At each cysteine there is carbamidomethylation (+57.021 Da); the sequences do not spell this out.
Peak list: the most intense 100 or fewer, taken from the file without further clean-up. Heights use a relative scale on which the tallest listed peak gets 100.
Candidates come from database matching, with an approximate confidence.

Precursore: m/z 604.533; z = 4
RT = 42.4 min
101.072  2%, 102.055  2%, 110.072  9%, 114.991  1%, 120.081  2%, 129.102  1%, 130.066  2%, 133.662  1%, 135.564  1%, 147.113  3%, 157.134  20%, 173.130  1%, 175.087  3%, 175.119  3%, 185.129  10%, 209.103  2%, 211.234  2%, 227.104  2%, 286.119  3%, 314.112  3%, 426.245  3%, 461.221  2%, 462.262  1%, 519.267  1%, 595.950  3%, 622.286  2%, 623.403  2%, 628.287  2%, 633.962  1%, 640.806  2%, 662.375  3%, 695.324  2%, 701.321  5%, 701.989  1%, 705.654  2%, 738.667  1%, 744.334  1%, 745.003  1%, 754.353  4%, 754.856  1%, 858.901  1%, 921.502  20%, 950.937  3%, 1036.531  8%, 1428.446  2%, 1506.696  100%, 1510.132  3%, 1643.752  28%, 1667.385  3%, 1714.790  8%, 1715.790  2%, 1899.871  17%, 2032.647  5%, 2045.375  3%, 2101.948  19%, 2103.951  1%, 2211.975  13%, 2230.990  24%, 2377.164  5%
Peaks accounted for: y14 1506.696; y15 1643.752; y20 2230.990; y9 921.502; a2 157.134; y19 2101.948; y18 1899.871; b2 185.129; imm H 110.072; y16 1714.790; y10 1036.531; b6 701.321; b7-H2O 754.353; y6-NH3 662.375; y17³⁺ 595.950; y4 426.245; y1 175.119; int(AH) 209.103; imm Q 101.072; y12²⁺ 640.806; imm E 102.055; int(PE) 227.104; y16+i 1715.790; y18³⁺ 633.962; y20³⁺ 744.334
Best hit: ALEW(ox)NAAHPEEDDGGQPRPPGR
How sure: 85%
Other possibilities: none close
Modifications: oxidation on W4
Explained intensity: 79%
Bond coverage: 12 of 21
Observed mass: 2414.103 Da

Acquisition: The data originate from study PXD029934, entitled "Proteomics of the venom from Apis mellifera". Sample species: Apis mellifera. Experimental condition: material: crude venom. The protein sample was treated with trypsin for digestion. Acquisition was done on Q Exactive HF-X.